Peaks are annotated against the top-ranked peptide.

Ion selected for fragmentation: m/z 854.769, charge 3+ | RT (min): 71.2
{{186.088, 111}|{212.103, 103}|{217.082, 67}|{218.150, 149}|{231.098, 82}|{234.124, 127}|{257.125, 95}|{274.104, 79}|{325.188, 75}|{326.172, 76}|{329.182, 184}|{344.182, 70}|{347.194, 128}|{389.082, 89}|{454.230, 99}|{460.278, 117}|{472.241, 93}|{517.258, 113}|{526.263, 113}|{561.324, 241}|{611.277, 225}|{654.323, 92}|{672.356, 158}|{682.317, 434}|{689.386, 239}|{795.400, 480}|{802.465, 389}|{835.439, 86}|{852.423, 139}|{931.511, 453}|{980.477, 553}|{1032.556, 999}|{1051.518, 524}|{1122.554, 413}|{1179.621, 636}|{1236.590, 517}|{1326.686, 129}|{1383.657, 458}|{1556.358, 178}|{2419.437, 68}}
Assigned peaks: y2 = 218.150, y3 = 347.194, y4 = 460.278, y5 = 561.324, y6 = 689.386, y7 = 802.465, y8 = 931.511, y9 = 1032.556, y10 = 1179.621, y11 = 1326.686, b2 = 217.082, b6 = 611.277, b7 = 682.317, b8 = 795.400, b9 = 852.423, b10 = 980.477, b11 = 1051.518, b11++ = 526.263, b12 = 1122.554, b13 = 1236.590, b14 = 1383.657, y3-H2O = 329.182, y6-NH3 = 672.356, b11-H2O++ = 517.258, a7 = 654.323, internal GQ = 186.088, internal TE = 231.098, internal GQA = 257.125, internal DTG = 274.104, internal TEI-H2O = 326.172, internal TEI = 344.182, internal TEIQ = 472.241
Suggested sequence: TDTGVHAIGQAANFFTEIQTIEAK (confidence 99%)
Modifications: none; Molecular formula: C113H176N30O38; Monoisotopic mass: 2561.2762 Da; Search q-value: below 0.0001; Source protein: tRNA pseudouridine synthase A (truA, A0AAE6IVE2); Protein positions: 59-82; Observed mass: 2561.285 Da; Residues whose order the peaks leave open: T1-D2, T3-H6, A23-K24

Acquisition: Recorded for this sample: organism: Treponema phagedenis; material: cell pellet. Cleaved with trypsin. Tandem mass spectra were obtained on Q Exactive.